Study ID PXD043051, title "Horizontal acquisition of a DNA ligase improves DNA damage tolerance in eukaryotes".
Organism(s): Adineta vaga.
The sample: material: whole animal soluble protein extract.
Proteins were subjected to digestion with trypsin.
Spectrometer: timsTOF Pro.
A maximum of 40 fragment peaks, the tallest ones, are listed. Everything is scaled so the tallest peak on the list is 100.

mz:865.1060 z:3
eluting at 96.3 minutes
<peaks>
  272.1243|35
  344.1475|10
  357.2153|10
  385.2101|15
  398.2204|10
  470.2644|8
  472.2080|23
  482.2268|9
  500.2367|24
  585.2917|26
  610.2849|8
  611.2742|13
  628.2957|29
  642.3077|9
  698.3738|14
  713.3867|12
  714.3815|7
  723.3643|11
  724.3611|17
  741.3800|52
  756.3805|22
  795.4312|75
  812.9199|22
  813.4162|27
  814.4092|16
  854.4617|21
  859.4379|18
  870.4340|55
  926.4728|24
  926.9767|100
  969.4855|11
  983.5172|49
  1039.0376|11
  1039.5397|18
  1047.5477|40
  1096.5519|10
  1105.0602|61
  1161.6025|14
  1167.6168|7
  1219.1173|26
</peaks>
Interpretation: GVDLDQLLDLNTEQLMPLLHC[Carbamidomethyl]R [98%]
Modifications: carbamidomethylation on C21
Elemental formula: C111H185N31O36S2
Theoretical neutral mass: 2592.3040 Da
Share of listed intensity explained: 95%
Backbone bonds with an ion: 15 of 21
Precursor neutral mass: 2592.296 Da
Fragment matches:
272.1243  b3
344.1475  DLD internal
357.2153  a4
385.2101  b4
398.2204  y6++
470.2644  LDQL internal
472.2080  y3
482.2268  b5-H2O
500.2367  b5
585.2917  y4
610.2849  b6-H2O
611.2742  b6-NH3
628.2957  b6
698.3738  y5
713.3867  a7
723.3643  b7-H2O
741.3800  b7
756.3805  y12++
795.4312  y6
812.9199  y13++
813.4162  y13++ iso1
854.4617  b8
859.4379  parent-NH3+++
870.4340  y14++
926.4728  y7
926.9767  y15++
969.4855  b9
983.5172  y16++
1039.0376  y17-NH3++
1039.5397  y17-NH3++ iso1
1047.5477  y17++
1096.5519  y18-NH3++
1105.0602  y18++
1161.6025  y19++
1167.6168  y9
1219.1173  y20++